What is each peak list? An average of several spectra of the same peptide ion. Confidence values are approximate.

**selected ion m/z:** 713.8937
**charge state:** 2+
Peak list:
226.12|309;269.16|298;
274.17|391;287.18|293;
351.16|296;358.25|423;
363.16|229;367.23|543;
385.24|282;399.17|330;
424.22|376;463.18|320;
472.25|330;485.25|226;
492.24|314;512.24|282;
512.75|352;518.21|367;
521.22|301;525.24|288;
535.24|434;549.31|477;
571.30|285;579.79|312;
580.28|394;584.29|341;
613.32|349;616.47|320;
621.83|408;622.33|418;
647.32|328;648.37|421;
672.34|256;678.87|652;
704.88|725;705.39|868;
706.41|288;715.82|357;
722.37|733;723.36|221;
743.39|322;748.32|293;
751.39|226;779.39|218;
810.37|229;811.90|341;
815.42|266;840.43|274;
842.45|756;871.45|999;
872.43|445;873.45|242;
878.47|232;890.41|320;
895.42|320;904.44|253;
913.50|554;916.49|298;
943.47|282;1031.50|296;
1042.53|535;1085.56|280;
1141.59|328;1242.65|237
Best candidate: AITVEAHGVFVQR [0.99]
Modifications: none
Formula: C64H103N19O18
Calculated monoisotopic mass: 1425.7728 Da
Fragment matches: 367.23 is b4-H2O, 385.24 is b4, 512.75 is y9-H2O^2, 549.31 is y4, 571.30 is y10^2, 613.32 is y11-NH3^2, 621.83 is y11^2, 622.33 is y11^2 isotope, 648.37 is y5, 704.88 is p-H2O^2, 705.39 is y6, 706.41 is y6 isotope, 722.37 is b7, 751.39 is a8, 779.39 is b8, 842.45 is y7, 878.47 is b9, 913.50 is y8, 1042.53 is y9, 1141.59 is y10, 1242.65 is y11

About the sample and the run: Sample source (organism): Zea mays. Fragmentation by CID.